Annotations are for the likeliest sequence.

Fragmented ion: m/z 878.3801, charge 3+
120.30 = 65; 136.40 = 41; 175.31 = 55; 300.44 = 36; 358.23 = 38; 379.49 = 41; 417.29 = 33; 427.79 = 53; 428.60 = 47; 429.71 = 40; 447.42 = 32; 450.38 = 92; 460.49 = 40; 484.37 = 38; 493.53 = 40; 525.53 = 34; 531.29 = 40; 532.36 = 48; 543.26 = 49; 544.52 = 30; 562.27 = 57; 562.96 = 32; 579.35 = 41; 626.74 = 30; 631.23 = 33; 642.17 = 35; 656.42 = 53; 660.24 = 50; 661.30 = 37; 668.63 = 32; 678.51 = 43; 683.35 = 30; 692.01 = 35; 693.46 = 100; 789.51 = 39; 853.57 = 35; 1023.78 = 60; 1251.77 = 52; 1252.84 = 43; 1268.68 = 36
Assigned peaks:
y1 +R	175.31
y3 +GF	379.49
y4 +A	450.38
y5 +E	579.35
y6 +N	693.46
y7 +C(+57.02)	853.57
y9 +GI	1023.78
y11 +EV	1251.77
y11²⁺	626.74
b4	493.53
b6 +GQ	678.51
b11	1268.68
imm F	120.30
y11 13C	1252.84
Proposed sequence: ESFEGQMTEDNIEVGIC(+57.02)NEAGFR as its M+1 isotope (confidence 75%); else ESFEGQMTEDN(+0.98)IEVGIC(+57.02)NEAGFR (confidence 10%); else none of these (confidence 15%)
Measured neutral mass: 2632.118 Da (M+1 peak)

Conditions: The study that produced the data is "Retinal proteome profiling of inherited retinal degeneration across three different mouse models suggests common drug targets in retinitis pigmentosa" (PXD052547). In terms of species, the sample is from Mus musculus. Conditions of this sample: material: retina; genotype: RhoP23H/WT heterozygous; health: retinitis pigmentosa model (autosomal dominant). Proteolytic enzyme: trypsin. Instrument and fragmentation method: Orbitrap Fusion Lumos, HCD. MS2 resolution: low (0.5 m/z tolerance).